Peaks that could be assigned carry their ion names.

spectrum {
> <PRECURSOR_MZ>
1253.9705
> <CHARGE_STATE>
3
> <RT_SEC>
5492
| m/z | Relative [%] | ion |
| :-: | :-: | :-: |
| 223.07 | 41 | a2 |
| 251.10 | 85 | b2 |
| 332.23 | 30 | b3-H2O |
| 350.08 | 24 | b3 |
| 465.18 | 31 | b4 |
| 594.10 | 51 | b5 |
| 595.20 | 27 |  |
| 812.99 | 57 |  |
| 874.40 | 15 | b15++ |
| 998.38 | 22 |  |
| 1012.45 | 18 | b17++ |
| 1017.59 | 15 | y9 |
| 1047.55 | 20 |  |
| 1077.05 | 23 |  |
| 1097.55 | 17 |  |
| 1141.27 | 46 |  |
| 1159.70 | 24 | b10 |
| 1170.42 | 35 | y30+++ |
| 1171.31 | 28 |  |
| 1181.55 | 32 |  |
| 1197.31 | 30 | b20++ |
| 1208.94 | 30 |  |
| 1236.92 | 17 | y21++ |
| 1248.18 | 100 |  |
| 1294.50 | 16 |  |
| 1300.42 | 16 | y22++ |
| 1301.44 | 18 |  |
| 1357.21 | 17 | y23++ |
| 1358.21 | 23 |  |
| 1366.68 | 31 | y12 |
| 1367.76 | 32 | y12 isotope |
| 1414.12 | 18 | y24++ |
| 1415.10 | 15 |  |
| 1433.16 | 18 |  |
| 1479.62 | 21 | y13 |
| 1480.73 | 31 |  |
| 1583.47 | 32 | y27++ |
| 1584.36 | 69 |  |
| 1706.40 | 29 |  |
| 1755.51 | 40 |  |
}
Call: HLVDEPQNLIKQNCDQFEKLGEYGFQNALIVR isolated at M+1, probability 85%
PTMs: none
Elemental formula: C167H260N46O51S
Share of listed intensity explained: 47%
Species: Bos taurus
Order taken from the database: H1-L2, P6-N8, Q12-D15, Q16-F17, E18-K19, G21-Y23, G24-R32

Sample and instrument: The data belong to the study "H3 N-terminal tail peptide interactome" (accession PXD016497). The sample derives from Xenopus laevis. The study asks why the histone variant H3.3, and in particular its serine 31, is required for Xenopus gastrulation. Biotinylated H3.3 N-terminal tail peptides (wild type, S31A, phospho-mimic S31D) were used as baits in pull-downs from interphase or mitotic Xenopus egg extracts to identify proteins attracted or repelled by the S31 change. Recorded for this sample: material: egg extract; extract: biotinylated H3.3 N-terminal tail peptide pull-down, streptavidin beads. Peptides were generated by digestion with trypsin. Spectra from Orbitrap Fusion, fragmentation method HCD. Fragment m/z values are accurate only to about 0.5.